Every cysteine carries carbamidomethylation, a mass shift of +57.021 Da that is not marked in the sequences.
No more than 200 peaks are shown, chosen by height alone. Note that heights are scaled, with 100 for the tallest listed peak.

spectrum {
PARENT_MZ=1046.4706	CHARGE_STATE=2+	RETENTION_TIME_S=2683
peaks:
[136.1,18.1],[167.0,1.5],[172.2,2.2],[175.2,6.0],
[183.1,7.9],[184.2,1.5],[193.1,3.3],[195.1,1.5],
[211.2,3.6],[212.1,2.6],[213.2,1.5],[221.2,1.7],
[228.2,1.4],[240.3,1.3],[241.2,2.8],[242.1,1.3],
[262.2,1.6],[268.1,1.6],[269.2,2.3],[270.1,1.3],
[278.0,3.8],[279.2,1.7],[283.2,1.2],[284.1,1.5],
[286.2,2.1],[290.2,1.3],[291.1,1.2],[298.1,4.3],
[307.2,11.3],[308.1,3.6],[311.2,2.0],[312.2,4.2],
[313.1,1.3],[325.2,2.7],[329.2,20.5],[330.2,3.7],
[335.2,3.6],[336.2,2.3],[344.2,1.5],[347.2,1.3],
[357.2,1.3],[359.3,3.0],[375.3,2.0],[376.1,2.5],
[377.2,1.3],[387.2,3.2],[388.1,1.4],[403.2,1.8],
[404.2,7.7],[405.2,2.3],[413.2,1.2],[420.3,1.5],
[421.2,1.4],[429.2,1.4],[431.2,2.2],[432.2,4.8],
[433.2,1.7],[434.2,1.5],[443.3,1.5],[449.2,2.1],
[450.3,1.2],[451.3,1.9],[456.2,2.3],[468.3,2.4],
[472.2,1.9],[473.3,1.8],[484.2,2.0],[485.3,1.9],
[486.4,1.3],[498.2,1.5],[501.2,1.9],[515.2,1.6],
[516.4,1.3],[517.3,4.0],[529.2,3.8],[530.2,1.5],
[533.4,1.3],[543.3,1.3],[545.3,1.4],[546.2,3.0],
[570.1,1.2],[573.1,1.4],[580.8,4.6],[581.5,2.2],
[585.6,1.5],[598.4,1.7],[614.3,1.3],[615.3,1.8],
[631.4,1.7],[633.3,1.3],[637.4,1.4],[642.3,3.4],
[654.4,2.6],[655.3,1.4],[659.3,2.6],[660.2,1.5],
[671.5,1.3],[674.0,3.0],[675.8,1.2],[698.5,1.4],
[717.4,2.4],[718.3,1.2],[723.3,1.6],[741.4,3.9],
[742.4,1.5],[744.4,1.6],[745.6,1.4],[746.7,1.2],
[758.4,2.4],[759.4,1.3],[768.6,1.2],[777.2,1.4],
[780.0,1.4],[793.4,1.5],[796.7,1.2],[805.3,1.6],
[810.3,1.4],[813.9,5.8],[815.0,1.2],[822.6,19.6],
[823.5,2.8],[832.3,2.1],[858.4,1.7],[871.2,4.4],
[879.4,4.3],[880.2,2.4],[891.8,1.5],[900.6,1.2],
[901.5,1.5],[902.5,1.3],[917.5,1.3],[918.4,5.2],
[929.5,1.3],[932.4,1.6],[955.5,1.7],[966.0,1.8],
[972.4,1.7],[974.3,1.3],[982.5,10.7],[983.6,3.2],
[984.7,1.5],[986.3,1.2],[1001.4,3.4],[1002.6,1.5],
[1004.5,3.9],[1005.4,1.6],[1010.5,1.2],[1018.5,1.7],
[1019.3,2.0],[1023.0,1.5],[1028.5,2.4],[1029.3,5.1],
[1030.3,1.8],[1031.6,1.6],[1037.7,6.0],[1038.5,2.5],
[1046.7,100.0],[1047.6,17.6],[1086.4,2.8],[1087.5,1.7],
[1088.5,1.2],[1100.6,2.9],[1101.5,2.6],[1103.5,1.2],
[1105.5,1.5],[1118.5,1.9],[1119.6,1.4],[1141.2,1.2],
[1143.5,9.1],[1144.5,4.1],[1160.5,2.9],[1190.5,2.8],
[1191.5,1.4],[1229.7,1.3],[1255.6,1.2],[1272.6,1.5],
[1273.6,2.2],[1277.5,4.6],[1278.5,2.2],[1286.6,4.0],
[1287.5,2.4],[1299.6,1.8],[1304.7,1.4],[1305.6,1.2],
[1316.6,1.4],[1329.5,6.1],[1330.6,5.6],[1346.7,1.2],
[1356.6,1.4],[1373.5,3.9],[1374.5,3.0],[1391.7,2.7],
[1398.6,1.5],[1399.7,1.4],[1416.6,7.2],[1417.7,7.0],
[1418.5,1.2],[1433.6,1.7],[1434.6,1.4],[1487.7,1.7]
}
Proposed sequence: GGGYNPLSGEGGGACSWRPGR
Match confidence: 99%
PTMs: only the fixed ones; Formula: C87H130N30O29S; Calculated mass: 2090.9341 Da; Backbone bonds with an ion: 12 of 20; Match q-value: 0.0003; Protein: Selenoprotein S (SELENOS, Q9BQE4); Species: Homo sapiens; Measured neutral mass: 2090.927 Da; Residues the ladder does not order: G9-E10, G11-A14, W17-R18, P19-G20
Annotation: 329.2: y_3; 822.6: y_16^2+; 136.1: imm Y; 307.2: a_4; 1416.6: y_14-17; 1417.7: y_14-17 13C; 175.2: y_1; 1037.7: p-18^2+; 918.4: y_7; 432.2: b_5-17; 529.2: b_6-17; 335.2: b_4; 642.3: b_7-17; 546.2: b_6; 674.0: y_13^2+; 1160.5: y_11; 654.4: y_5-17; 659.3: b_7; 758.4: y_6; 468.3: y_4-17; 172.2: b_3; 431.2: b_5-18; 449.2: b_5; 311.2: y_3-18; 433.2: b_5-17 13C; 631.4: a_7; 1433.6: y_14; 932.4: b_10; 530.2: b_6-17 13C; 901.5: y_7-17; 1272.6: y_12-17; 660.2: b_7 13C; 1316.6: b_15-18; 1434.6: y_14 13C; 655.3: y_5-17 13C; 671.5: y_5; 759.4: y_6 13C; 1346.7: y_13; 900.6: y_7-18

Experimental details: The biological material was derived from Homo sapiens. Sample details: run type: fraction series; strain: HCCLM3; material: cultured cells; health: hepatocellular carcinoma; medium: DMEM with 10% fetal bovine serum; extract: whole-cell lysate tryptic peptides, high-pH reversed-phase fractionated; fraction: 5. The sample was digested using trypsin. Tandem mass spectra were obtained on Q Exactive HF by means of HCD fragmentation. Expect fragment mass errors of up to 0.5 m/z.